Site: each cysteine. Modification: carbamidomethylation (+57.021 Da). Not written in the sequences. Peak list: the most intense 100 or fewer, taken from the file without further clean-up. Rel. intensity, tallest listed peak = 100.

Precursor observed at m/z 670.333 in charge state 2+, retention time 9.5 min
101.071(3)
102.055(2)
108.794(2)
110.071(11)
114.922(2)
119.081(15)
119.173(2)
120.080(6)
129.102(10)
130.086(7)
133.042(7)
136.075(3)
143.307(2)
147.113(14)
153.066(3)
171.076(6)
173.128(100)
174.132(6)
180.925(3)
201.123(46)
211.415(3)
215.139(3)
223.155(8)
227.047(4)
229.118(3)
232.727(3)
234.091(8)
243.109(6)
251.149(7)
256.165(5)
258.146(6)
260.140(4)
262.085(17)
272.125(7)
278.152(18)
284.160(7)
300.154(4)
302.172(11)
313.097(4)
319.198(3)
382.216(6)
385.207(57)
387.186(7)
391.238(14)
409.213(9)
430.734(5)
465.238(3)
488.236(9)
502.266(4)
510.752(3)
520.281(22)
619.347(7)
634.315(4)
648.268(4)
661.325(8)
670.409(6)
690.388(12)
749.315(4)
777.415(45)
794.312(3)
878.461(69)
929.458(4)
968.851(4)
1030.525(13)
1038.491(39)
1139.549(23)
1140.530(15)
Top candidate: SLTCTSAVEIMK
Chance of being right: 99%
Modified residues: only the fixed ones | Cleavages seen: 10 of 11 | Measured neutral mass: 1338.651 Da
Peak labels: 102.055 (imm(E)), 129.102 (y1-H2O), 130.086 (y1-NH3), 133.042 (imm(C(cam))), 147.113 (y1), 173.128 (a2), 174.132 (a2 M+1), 201.123 (b2), 215.139 (int LT), 229.118 (int VE), 234.091 (int TC-CO), 258.146 (int SAV), 260.140 (y2-H2O), 262.085 (int TC), 278.152 (y2), 284.160 (b3-H2O), 300.154 (int AVE), 302.172 (b3), 387.186 (int SAVE), 391.238 (y3), 430.734 (y8-H2O 2+), 502.266 (y4-H2O), 510.752 (y9-H2O 2+), 520.281 (y4), 619.347 (y5), 661.325 (precursor-H2O 2+), 690.388 (y6), 777.415 (y7), 878.461 (y8), 1038.491 (y9), 1139.549 (y10)

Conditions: Digested with trypsin. Data acquired on Orbitrap Fusion Lumos.